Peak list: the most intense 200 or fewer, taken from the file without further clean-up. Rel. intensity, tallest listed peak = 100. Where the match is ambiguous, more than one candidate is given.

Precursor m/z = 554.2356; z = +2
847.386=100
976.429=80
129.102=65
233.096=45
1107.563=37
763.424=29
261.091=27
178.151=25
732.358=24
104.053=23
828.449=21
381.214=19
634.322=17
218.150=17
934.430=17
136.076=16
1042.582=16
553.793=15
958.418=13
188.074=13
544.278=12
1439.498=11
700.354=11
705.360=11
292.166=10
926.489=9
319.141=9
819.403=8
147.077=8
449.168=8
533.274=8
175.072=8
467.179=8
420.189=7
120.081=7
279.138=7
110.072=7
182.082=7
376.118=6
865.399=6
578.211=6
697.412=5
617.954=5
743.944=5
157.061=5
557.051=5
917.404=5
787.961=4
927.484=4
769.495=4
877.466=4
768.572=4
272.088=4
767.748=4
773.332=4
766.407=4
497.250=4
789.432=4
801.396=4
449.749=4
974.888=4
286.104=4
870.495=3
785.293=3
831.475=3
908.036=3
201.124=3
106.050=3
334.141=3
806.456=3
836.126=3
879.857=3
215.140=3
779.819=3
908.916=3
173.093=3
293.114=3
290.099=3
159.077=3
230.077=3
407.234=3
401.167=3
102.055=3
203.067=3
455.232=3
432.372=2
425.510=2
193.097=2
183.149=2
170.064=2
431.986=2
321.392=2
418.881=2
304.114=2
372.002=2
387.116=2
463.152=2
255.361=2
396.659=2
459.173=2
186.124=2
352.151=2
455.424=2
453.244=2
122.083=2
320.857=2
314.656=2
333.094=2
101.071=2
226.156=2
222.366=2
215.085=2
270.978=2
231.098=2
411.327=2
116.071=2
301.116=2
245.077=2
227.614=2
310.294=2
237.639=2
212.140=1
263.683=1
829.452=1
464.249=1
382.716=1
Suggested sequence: MEDSTYYKA
How sure: 0.99
Modifications: none
Precursor mass error: -2.1 ppm
Explained intensity: 40%
Cleavages seen: 7 of 8
Protein match: Focal adhesion kinase 1 (PTK2, Q05397)
Residues the ladder does not order: K8-A9
Assignments: 847.386 is y7 | 976.429 is y8 | 233.096 is a2 | 261.091 is b2 | 732.358 is y6 | 104.053 is imm M | 381.214 is y3 | 218.150 is y2 | 136.076 is imm Y | 958.418 is y8-18 | 544.278 is y4 | 467.179 is int DSTY | 376.118 is b3 | 286.104 is int DST-18 | 201.124 is y2-17 | 334.141 is int STY-18 | 102.055 is imm E | 455.232 is int YYK | 304.114 is int DST | 463.152 is b4 | 352.151 is int STY | 314.656 is y5-17(2+)
Probably co-isolated: SSDNATLTHY (2+, m/z 554.75): 175.072 is b2 | 182.082 is y1 | 290.099 is b3 | 319.141 is y2 | 420.189 is y3 | 533.274 is y4 | 634.322 is y5 | 705.360 is y6 | 819.403 is y7 | 934.430 is y8

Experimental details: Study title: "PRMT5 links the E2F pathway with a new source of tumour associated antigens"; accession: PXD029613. Species sampled: Homo sapiens. Sample details: strain: HCT116; material: colon cancer cells. The analysis was done without digesting the sample with a protease. Instrument used: Orbitrap Fusion Lumos.